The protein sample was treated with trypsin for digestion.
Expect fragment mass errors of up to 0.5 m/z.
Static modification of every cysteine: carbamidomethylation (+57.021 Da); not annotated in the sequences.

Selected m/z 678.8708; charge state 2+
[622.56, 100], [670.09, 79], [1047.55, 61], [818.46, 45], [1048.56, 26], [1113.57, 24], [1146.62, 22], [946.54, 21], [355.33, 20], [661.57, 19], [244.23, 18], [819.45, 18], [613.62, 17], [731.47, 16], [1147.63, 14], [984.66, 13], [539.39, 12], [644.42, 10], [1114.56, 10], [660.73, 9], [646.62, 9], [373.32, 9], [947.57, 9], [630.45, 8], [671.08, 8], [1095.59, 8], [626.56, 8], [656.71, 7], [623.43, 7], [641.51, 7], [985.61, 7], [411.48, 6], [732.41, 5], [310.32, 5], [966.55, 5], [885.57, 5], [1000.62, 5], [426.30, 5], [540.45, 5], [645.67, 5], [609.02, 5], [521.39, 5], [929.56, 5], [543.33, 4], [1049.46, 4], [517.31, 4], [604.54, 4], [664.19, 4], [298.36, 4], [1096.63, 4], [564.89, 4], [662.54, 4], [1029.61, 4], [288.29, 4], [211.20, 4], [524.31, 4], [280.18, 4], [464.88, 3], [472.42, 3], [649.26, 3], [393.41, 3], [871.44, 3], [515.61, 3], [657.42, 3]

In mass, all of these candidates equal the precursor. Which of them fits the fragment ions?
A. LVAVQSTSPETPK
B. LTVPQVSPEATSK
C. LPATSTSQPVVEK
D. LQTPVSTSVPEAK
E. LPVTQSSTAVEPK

Candidate E, LPVTQSSTAVEPK. The matched b and y ions number 3 for A, 5 for B, 4 for C, 7 for D and 20 for E.

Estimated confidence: very strong, 99%
Explained peaks: 211.20 is b2 | 244.23 is y2 | 310.32 is b3 | 355.33 is y3-H2O | 373.32 is y3 | 393.41 is b4-H2O | 472.42 is y4 | 521.39 is b5-H2O | 524.31 is y10++ | 539.39 is b5 | 540.45 is b5 M+1 | 543.33 is y5 | 613.62 is y12-H2O++ | 622.56 is y12++ | 644.42 is y6 | 670.09 is parent-H2O++ | 731.47 is y7 | 732.41 is y7 M+1 | 818.46 is y8 | 819.45 is y8 M+1 | 885.57 is b9 | 929.56 is y9-NH3 | 946.54 is y9 | 947.57 is y9 M+1 | 966.55 is b10-H2O | 984.66 is b10 | 985.61 is b10 M+1 | 1029.61 is y10-H2O | 1047.55 is y10 | 1048.56 is y10 M+1 | 1095.59 is b11-H2O | 1113.57 is b11 | 1114.56 is b11 M+1 | 1146.62 is y11 | 1147.63 is y11 M+1